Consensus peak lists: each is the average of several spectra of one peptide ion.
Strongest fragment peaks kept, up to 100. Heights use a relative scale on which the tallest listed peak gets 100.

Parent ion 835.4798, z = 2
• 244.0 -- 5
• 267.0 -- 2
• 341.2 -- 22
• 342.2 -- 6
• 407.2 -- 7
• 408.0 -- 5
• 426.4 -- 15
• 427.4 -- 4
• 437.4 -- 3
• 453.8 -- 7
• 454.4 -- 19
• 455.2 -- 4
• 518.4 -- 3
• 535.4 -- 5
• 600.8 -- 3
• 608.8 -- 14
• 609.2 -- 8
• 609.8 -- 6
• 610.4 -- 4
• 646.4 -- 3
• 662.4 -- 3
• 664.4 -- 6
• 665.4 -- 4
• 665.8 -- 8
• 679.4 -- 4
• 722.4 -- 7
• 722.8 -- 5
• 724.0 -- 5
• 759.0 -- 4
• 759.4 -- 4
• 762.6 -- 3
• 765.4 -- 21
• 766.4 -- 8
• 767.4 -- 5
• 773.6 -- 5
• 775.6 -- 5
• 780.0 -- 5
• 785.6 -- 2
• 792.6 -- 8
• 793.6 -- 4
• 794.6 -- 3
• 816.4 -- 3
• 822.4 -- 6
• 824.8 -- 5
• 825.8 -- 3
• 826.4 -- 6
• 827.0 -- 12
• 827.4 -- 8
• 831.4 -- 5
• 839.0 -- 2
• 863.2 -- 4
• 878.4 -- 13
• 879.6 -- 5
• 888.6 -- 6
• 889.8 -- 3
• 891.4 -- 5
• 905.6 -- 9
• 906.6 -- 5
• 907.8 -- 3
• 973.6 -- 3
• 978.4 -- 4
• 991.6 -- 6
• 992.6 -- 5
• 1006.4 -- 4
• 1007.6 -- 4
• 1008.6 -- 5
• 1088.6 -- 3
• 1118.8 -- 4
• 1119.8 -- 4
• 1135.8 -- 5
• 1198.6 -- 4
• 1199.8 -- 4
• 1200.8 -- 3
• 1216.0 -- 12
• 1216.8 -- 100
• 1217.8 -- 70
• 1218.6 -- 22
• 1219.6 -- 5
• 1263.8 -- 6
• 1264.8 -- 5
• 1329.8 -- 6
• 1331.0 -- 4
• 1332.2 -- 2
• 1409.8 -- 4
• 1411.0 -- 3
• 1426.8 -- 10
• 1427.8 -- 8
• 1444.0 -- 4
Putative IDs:
1. ILNIPQILTEQYPK (prob. 99%)
Modifications: none
Cleavages seen: 10 of 13
Protein: Isochorismatase domain-containing protein 2 (isoc2, A0JME6)
Organism: Danio rerio
Order taken from the database: P5-Q6, P13-K14
Peak labels:
mz,ion
341.2,b3+
407.2,y3+
426.4,a4+
437.4,b4-NH3+
454.4,b4+
455.2,b4+ iso1
535.4,y4+
608.8,y10++
646.4,y5-H2O+
662.4,b6-NH3+
664.4,y5+
679.4,b6+
722.4,y12++
765.4,y6+
766.4,y6+ iso1
792.6,b7+
793.6,b7+ iso1
878.4,y7+
879.6,y7+ iso1
888.6,b8-NH3+
905.6,b8+
906.6,b8+ iso1
973.6,y8-H2O+
991.6,y8+
1135.8,b10+
1198.6,y10-H2O+
1216.8,y10+
1217.8,y10+ iso1
1263.8,b11+
1264.8,b11+ iso1
1329.8,y11+
1331.0,y11+ iso1
1409.8,b12-NH3+
1411.0,b12-NH3+ iso1
1426.8,b12+
1427.8,b12+ iso1

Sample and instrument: Source organism: Danio rerio. MS/MS fragmentation: CID. Expect fragment mass errors of up to 0.5 m/z.